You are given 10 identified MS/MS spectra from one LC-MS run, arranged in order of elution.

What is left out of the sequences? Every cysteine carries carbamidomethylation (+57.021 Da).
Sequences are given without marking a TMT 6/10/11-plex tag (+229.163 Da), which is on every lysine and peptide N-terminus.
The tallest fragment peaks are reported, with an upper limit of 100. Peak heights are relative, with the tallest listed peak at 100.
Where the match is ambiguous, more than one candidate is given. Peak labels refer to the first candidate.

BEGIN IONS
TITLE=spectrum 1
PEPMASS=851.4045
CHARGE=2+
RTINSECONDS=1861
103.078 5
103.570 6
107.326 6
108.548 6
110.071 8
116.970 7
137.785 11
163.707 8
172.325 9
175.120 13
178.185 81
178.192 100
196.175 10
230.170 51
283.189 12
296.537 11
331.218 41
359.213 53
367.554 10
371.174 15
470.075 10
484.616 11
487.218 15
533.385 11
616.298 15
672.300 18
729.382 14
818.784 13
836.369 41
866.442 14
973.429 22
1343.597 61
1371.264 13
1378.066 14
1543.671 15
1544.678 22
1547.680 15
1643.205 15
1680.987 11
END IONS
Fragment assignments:
175.120 → y(1) +R
836.369 → y(8)
973.429 → y(9) +H
487.218 → y(9)^2
1343.597 → y(12) +PCL
672.300 → y(12)^2
359.213 → b(1) +E
616.298 → b(3) +PC
729.382 → b(4) +L
866.442 → b(5) +H
331.218 → a(1)
371.174 → internal-PCL
110.071 → imm(H)
230.170 → whole tag
Assignment: EPCLHGGTCQGTR
Probability correct: 90%

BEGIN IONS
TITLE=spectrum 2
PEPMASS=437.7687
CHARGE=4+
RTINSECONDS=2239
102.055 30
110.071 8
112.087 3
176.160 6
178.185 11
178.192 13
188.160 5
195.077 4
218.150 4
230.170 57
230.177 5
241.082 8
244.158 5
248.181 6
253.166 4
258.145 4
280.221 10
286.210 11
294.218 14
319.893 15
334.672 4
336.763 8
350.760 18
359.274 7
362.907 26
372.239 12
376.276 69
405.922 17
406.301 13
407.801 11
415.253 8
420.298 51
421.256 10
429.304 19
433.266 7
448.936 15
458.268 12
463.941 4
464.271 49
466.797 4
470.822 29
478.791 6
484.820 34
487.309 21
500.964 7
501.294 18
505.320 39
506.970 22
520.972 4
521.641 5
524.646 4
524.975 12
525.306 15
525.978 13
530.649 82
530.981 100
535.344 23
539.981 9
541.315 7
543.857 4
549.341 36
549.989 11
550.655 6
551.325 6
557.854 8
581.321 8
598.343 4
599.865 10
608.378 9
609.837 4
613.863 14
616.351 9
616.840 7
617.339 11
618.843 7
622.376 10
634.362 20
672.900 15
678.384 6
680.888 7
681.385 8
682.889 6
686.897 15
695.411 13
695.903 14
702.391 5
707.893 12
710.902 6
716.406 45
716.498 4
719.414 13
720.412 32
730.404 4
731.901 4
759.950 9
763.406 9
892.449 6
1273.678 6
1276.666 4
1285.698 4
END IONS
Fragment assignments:
376.276 → y(1) +K
505.320 → y(2) +E
253.166 → y(2)^2
634.362 → y(3) +E
763.406 → y(4) +E
892.449 → y(5) +E
581.321 → y(7)^2 +LR
294.218 → b(1)^2 +K
350.760 → b(2)^2 +L
286.210 → b(3)^3 +R
557.854 → b(5)^2 +EE
372.239 → b(5)^3
622.376 → b(6)^2 +E
415.253 → b(6)^3
686.897 → b(7)^2 +E
458.268 → b(7)^3
487.309 → y(2)-H2O
244.158 → y(2)-H2O^2
616.351 → y(3)-H2O
617.339 → y(3)-NH3
420.298 → b(3)-NH3^2
484.820 → b(4)-NH3^2
549.341 → b(5)-NH3^2
613.863 → b(6)-NH3^2
678.384 → b(7)-NH3^2
433.266 → precursor-H2O^4
102.055 → imm(E)
112.087 → imm(R-NH3)
230.170 → whole tag
Assignment: KLREEEEK
Probability correct: 99%

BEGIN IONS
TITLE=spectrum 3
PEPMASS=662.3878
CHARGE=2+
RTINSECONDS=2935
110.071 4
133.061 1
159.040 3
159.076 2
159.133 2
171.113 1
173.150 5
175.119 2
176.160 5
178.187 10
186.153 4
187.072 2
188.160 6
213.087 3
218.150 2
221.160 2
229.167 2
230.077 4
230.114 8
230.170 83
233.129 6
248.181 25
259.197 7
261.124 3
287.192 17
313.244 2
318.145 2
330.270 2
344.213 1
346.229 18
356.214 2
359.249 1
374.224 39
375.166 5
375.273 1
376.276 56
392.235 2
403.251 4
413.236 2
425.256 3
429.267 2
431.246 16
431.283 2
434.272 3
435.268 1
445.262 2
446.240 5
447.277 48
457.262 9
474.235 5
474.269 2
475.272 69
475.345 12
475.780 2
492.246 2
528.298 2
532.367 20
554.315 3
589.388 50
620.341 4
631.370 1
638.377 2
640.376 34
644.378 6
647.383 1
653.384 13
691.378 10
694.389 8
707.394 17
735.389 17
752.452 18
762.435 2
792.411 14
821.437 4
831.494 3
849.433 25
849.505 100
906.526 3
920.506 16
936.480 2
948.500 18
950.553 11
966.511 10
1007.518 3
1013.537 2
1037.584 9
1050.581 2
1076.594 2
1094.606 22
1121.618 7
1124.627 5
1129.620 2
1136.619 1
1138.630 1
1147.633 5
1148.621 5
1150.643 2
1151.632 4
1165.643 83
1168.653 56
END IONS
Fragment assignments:
376.276 → y(1) +K
475.345 → y(2) +V
532.367 → y(3) +G
589.388 → y(4) +G
752.452 → y(5) +Y
849.505 → y(6) +P
425.256 → y(6)^2
950.553 → y(7) +T
475.780 → y(7)^2
1037.584 → y(8) +S
287.192 → b(1) +G
374.224 → b(2) +S
475.272 → b(3) +T
735.389 → b(5) +PY
792.411 → b(6) +G
849.433 → b(7) +G
948.500 → b(8) +V
359.249 → y(1)-NH3
356.214 → b(2)-H2O
457.262 → b(3)-H2O
554.315 → b(4)-H2O
259.197 → a(1)
346.229 → a(2)
447.277 → a(3)
707.394 → a(5)
821.437 → a(7)
920.506 → a(8)
653.384 → precursor-H2O^2
233.129 → internal-PY-CO
261.124 → internal-PY
318.145 → internal-PYG
375.166 → internal-PYGG
474.235 → internal-PYGGV
230.170 → whole tag
Assignment: GSTPYGGVK
Probability correct: 99%

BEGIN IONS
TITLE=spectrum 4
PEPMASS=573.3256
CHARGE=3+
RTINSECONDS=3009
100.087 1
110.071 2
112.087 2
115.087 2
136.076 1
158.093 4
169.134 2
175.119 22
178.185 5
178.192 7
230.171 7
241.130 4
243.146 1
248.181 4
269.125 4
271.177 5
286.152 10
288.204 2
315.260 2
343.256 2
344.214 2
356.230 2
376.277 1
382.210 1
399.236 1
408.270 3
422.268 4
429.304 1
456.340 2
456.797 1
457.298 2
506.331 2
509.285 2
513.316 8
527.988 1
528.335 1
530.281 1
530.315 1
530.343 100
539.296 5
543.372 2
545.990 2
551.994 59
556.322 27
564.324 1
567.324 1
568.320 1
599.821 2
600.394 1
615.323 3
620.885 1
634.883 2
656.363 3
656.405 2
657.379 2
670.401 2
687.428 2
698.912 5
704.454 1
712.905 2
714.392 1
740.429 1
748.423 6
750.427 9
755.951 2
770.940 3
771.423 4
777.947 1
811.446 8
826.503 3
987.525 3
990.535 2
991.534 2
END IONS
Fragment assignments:
175.119 → y(1) +R
343.256 → b(1) +L
456.340 → b(2) +L
543.372 → b(3) +S
600.394 → b(4) +G
687.428 → b(5) +S
422.268 → b(6)^2 +R
634.883 → b(10)^2
670.401 → b(11)^2 +A
698.912 → b(12)^2 +G
158.093 → y(1)-NH3
615.323 → y(6)-CH4SO
714.392 → y(7)-CH4SO
811.446 → y(8)-CH4SO
826.503 → b(6)-NH3
315.260 → a(1)
551.994 → precursor-CH4SO^3
567.324 → precursor-H2O^3
112.087 → imm(R-NH3)
230.171 → whole tag
Assignment: LLSGSRPVTQAGM(+15.99)R
Probability correct: 90%

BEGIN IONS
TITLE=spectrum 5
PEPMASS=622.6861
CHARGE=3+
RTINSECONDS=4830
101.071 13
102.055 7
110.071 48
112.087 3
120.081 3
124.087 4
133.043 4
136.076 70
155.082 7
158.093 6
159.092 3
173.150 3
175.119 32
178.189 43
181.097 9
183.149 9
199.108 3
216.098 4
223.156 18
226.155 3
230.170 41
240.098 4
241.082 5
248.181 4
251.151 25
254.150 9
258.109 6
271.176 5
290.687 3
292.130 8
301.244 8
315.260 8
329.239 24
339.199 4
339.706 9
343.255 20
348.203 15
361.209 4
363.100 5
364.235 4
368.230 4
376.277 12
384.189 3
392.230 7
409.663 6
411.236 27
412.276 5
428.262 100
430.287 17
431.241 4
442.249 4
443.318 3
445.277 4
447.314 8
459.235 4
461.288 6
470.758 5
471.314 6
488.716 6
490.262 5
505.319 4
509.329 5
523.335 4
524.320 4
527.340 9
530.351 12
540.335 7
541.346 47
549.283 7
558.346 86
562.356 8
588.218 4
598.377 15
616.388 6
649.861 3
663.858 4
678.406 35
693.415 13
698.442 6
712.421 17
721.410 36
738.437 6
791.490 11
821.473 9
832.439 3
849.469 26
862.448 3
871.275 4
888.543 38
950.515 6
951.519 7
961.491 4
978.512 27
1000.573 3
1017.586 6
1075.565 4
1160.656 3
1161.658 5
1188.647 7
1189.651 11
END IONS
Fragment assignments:
175.119 → y(1) +R
428.262 → y(4) +PGV
541.346 → y(5) +L
271.176 → y(5)^2
678.406 → y(6) +H
339.706 → y(6)^2
791.490 → y(7) +L
888.543 → y(8) +P
1017.586 → y(9) +E
343.255 → b(1) +L
430.287 → b(2) +S
558.346 → b(3) +Q
721.410 → b(4) +Y
849.469 → b(5) +Q
978.512 → b(6) +E
1075.565 → b(7) +P
1188.647 → b(8) +L
158.093 → y(1)-NH3
411.236 → y(4)-NH3
524.320 → y(5)-NH3
412.276 → b(2)-H2O
540.335 → b(3)-H2O
832.439 → b(5)-NH3
961.491 → b(6)-NH3
315.260 → a(1)
530.351 → a(3)
693.415 → a(4)
821.473 → a(5)
950.515 → a(6)
1160.656 → a(8)
155.082 → internal-PG
216.098 → internal-SQ
223.156 → internal-LH-CO
240.098 → internal-QE-H2O
251.151 → internal-LH
254.150 → internal-PGV
258.109 → internal-QE
292.130 → internal-QY
348.203 → internal-PLH
364.235 → internal-LHL
461.288 → internal-PLHL
101.071 → imm(Q)
102.055 → imm(E)
110.071 → imm(H)
112.087 → imm(R-NH3)
136.076 → imm(Y)
230.170 → whole tag
951.519 → a(6) isotope
1161.658 → a(8) isotope
Assignment: LSQYQEPLHLPGVR
Probability correct: 99%

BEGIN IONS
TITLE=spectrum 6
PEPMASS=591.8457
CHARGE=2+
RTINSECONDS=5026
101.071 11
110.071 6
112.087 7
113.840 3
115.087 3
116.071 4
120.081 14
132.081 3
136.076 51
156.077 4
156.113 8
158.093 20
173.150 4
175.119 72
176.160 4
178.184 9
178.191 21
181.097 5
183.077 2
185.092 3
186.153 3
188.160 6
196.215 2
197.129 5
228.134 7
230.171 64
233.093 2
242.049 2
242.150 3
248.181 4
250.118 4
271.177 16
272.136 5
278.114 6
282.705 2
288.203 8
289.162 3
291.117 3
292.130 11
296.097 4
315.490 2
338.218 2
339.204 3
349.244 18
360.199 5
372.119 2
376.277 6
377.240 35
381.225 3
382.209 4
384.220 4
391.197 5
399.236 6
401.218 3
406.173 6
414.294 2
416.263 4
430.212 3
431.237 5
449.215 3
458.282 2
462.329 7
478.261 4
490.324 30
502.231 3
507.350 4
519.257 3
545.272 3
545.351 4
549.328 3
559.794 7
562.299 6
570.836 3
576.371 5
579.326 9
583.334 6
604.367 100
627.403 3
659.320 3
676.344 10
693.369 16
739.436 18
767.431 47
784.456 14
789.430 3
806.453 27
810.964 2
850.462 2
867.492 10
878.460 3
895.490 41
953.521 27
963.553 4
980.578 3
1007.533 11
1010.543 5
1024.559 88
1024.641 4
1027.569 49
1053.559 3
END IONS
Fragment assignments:
175.119 → y(1) +R
288.203 → y(2) +L
416.263 → y(3) +Q
579.326 → y(4) +Y
693.369 → y(5) +N
806.453 → y(6) +L
377.240 → b(1) +F
490.324 → b(2) +L
604.367 → b(3) +N
767.431 → b(4) +Y
895.490 → b(5) +Q
158.093 → y(1)-NH3
271.177 → y(2)-NH3
399.236 → y(3)-NH3
562.299 → y(4)-NH3
676.344 → y(5)-NH3
789.430 → y(6)-NH3
878.460 → b(5)-NH3
349.244 → a(1)
462.329 → a(2)
576.371 → a(3)
739.436 → a(4)
867.492 → a(5)
583.334 → precursor-NH3^2
228.134 → internal-LN
242.150 → internal-QL
250.118 → internal-NY-CO
278.114 → internal-NY
292.130 → internal-YQ
391.197 → internal-LNY
406.173 → internal-NYQ
519.257 → internal-LNYQ
101.071 → imm(Q)
112.087 → imm(R-NH3)
120.081 → imm(F)
136.076 → imm(Y)
230.171 → whole tag
Assignment: FLNYQLR
Probability correct: 99%

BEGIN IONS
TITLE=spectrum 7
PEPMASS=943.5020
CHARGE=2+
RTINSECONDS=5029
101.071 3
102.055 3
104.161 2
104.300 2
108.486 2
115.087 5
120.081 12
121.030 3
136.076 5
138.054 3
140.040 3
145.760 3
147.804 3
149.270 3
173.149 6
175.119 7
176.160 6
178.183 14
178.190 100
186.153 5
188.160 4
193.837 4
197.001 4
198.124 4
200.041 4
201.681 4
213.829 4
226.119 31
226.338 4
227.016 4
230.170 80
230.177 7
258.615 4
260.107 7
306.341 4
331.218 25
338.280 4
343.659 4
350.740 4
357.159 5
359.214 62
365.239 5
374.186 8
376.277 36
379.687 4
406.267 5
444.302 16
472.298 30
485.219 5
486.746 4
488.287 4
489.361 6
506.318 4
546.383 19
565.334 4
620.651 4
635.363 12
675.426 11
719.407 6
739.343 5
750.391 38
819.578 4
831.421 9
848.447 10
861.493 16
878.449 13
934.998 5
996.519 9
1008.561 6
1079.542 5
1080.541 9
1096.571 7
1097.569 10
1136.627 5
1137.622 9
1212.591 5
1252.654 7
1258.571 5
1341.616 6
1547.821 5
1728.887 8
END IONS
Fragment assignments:
376.277 → y(1) +K
489.361 → y(2) +L
546.383 → y(3) +G
675.426 → y(4) +E
861.493 → y(6) +GE
1008.561 → y(7) +F
1136.627 → y(8) +Q
359.214 → b(1) +E
472.298 → b(2) +I
635.363 → b(3) +Y
750.391 → b(4) +D
878.449 → b(5) +Q
331.218 → a(1)
444.302 → a(2)
934.998 → precursor-NH3^2
101.071 → imm(Q)
102.055 → imm(E)
120.081 → imm(F)
136.076 → imm(Y)
230.170 → whole tag
Assignment: EIYDQFGEEGLK
Probability correct: 99%

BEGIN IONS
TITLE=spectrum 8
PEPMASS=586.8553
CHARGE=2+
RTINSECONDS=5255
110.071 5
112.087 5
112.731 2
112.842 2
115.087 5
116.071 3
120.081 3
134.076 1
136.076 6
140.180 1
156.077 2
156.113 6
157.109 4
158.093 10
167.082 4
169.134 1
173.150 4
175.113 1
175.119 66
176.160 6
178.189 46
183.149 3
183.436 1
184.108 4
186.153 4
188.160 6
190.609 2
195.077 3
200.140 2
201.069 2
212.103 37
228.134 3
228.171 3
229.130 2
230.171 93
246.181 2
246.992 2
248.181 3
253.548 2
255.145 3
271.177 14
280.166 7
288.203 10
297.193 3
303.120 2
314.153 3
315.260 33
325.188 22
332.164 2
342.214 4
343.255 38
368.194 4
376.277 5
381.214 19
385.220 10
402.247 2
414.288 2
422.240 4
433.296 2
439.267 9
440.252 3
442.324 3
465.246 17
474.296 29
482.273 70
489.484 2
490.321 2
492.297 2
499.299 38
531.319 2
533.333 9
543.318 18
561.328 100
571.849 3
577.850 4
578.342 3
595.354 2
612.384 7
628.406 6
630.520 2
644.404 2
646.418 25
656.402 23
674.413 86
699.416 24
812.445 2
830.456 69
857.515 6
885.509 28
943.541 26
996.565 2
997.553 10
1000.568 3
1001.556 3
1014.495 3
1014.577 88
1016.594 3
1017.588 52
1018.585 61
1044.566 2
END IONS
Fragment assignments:
175.119 → y(1) +R
288.203 → y(2) +L
402.247 → y(3) +N
499.299 → y(4) +P
612.384 → y(5) +I
699.416 → y(6) +S
830.456 → y(7) +M
343.255 → b(1) +I
474.296 → b(2) +M
561.328 → b(3) +S
674.413 → b(4) +I
885.509 → b(6) +PN
157.109 → y(1)-H2O
158.093 → y(1)-NH3
271.177 → y(2)-NH3
385.220 → y(3)-NH3
482.273 → y(4)-NH3
595.354 → y(5)-NH3
812.445 → y(7)-H2O
543.318 → b(3)-H2O
656.402 → b(4)-H2O
315.260 → a(1)
533.333 → a(3)
646.418 → a(4)
857.515 → a(6)
577.850 → precursor-H2O^2
578.342 → precursor-NH3^2
184.108 → internal-PN-CO
200.140 → internal-NL-CO
212.103 → internal-PN
228.134 → internal-NL
314.153 → internal-MSI-H2O
325.188 → internal-IPN
332.164 → internal-MSI
112.087 → imm(R-NH3)
230.171 → whole tag
Assignment: IMSIPNLR
Probability correct: 99%

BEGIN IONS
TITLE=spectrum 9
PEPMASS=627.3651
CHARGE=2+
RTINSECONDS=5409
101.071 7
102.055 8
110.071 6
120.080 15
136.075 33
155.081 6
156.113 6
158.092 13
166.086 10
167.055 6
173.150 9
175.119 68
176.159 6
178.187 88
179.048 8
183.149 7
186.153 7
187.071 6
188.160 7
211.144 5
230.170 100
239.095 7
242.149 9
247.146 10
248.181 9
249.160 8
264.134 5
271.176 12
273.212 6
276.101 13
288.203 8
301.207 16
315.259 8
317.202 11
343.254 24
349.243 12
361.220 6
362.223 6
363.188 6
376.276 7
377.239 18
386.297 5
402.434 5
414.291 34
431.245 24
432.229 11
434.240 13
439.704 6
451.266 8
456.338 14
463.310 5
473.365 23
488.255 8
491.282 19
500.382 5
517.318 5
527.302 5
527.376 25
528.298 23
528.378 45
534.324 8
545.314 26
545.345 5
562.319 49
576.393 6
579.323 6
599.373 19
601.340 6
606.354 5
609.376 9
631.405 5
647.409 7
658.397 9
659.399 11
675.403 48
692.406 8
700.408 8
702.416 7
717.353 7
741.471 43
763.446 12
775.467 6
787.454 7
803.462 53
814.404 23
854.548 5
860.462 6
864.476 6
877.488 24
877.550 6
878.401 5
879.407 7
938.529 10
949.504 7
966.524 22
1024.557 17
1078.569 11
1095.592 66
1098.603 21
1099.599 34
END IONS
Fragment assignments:
175.119 → y(1) +R
288.203 → y(2) +L
451.266 → y(3) +Y
579.323 → y(4) +Q
692.406 → y(5) +L
763.446 → y(6) +A
877.488 → y(7) +N
377.239 → b(1) +F
491.282 → b(2) +N
562.319 → b(3) +A
675.403 → b(4) +L
803.462 → b(5) +Q
966.524 → b(6) +Y
158.092 → y(1)-NH3
271.176 → y(2)-NH3
434.240 → y(3)-NH3
860.462 → y(7)-NH3
949.504 → b(6)-NH3
349.243 → a(1)
534.324 → a(3)
647.409 → a(4)
775.467 → a(5)
938.529 → a(6)
101.071 → imm(Q)
120.080 → imm(F)
136.075 → imm(Y)
230.170 → whole tag
Assignment: FNALQYLR
Probability correct: 99%

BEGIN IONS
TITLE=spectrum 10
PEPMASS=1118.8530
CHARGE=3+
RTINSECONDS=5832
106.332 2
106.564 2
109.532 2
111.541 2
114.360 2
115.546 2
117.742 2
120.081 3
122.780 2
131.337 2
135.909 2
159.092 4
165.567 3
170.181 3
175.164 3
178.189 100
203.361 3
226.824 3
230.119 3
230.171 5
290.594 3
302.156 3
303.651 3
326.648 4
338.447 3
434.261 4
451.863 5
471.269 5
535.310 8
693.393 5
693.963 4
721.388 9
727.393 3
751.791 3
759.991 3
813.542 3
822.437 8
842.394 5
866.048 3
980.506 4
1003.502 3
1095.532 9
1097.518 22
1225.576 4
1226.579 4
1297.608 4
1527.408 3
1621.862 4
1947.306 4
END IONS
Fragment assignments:
471.269 → y(4)
842.394 → y(8)
1097.518 → y(11) +PAS
1225.576 → y(12) +Q
434.261 → b(2) +GF
535.310 → b(3) +T
721.388 → b(4) +W
822.437 → b(5) +T
980.506 → b(7) +TG
1095.532 → b(8) +D
693.393 → a(4)
120.081 → imm(F)
159.092 → imm(W)
230.171 → whole tag
1226.579 → y(12) isotope
Assignment: GFTWTTGDQDTAFTNWAQPASGGPCPAQR
Probability correct: 90%

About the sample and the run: Sample organism: Homo sapiens. Digestion was done with trypsin. The instrument in this experiment was Q Exactive; ions were fragmented by HCD.